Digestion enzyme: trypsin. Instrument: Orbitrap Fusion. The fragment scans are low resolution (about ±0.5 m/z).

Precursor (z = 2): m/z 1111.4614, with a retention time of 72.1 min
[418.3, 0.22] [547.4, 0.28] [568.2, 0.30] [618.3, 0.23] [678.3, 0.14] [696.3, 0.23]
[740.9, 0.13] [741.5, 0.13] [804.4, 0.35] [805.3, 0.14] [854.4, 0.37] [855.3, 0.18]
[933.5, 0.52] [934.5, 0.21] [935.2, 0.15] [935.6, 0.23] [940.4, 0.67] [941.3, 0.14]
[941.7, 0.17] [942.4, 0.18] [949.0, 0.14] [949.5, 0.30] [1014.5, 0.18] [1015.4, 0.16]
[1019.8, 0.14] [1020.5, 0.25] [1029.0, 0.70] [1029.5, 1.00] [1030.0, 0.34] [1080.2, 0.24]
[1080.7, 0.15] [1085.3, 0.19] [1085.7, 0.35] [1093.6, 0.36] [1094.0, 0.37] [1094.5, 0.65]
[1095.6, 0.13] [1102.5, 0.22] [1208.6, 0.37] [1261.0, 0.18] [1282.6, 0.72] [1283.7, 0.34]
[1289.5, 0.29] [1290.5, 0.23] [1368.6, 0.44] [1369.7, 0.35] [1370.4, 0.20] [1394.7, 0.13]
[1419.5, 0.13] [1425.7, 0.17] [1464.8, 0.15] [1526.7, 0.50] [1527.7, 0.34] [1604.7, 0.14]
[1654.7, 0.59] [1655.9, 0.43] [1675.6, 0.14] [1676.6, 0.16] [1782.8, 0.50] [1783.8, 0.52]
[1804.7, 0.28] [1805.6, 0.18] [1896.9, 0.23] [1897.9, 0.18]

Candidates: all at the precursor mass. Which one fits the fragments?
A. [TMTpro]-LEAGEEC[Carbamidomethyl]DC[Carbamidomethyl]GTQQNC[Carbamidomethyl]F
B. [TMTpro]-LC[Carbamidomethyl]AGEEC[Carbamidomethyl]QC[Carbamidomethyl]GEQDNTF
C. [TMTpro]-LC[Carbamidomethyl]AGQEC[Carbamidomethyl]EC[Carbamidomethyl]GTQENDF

Answer: A ([TMTpro]-LEAGEEC[Carbamidomethyl]DC[Carbamidomethyl]GTQQNC[Carbamidomethyl]F).

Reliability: 99%
Identified fragments: 568.2 [y4], 696.3 [y5], 854.4 [y7], 1014.5 [y8], 1289.5 [y10], 1604.7 [y13], 1675.6 [y14], 1804.7 [y15], 418.3 [b1], 547.4 [b2], 618.3 [b3], 804.4 [b5], 933.5 [b6], 1093.6 [b7], 1208.6 [b8], 1368.6 [b9], 1425.7 [b10], 1526.7 [b11], 1654.7 [b12], 1782.8 [b13], 1896.9 [b14], 678.3 [y5-H2O], 1102.5 [prec-H2O(2+)], 805.3 [b5 13C], 855.3 [y7 13C], 934.5 [b6 13C], 1290.5 [y10 13C], 1369.7 [b9 13C], 1527.7 [b11 13C], 1655.9 [b12 13C], 1676.6 [y14 13C], 1783.8 [b13 13C], 1805.6 [y15 13C], 1897.9 [b14 13C]